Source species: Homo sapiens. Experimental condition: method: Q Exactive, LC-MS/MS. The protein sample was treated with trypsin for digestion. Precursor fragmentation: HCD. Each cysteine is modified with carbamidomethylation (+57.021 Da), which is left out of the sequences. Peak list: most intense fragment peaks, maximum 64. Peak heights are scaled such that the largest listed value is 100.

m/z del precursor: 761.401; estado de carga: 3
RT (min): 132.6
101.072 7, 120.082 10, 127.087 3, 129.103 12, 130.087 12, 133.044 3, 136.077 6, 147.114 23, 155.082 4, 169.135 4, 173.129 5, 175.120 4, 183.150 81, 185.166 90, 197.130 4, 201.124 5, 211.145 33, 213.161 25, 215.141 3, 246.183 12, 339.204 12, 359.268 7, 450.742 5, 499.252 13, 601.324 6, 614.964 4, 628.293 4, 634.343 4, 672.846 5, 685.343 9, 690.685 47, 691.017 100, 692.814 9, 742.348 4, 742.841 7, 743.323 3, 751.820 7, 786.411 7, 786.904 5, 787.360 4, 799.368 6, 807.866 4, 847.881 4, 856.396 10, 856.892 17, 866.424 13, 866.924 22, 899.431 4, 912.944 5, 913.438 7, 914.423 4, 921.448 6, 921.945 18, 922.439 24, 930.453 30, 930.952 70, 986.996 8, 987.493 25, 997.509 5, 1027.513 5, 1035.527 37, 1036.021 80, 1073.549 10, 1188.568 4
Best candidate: VIPIQCNIRN[Deamidated]EEEVNNLVK, probability 70%; else VIPIQCNIRNEEEVNN[Deamidated]LVK, probability 15%; else VIPIQCNIRNEEEVN[Deamidated]NLVK, probability 10%
Protein match: Peroxisomal trans-2-enoyl-CoA reductase (PECR, Q9BY49); Protein positions: 74-92; Taxon: Homo sapiens
Matched peaks (best match): {"147.114": "y1", "246.183": "y2", "359.268": "y3", "1073.549": "y9", "672.846": "y11 2+", "786.411": "y13 2+", "866.424": "y14 2+", "930.453": "y15 2+", "986.996": "y16 2+", "1035.527": "y17 2+", "690.685": "y17 3+", "213.161": "b2", "129.103": "y1-H2O", "130.087": "y1-NH3", "921.448": "y15-H2O 2+", "921.945": "y15-NH3 2+", "185.166": "a2", "339.204": "int(PIQ)", "101.072": "imm(Q)", "133.044": "imm(C(cam))", "691.017": "y17 3+ M+1", "866.924": "y14 2+ M+1", "922.439": "y15-NH3 2+ M+1", "1036.021": "y17 2+ M+1"}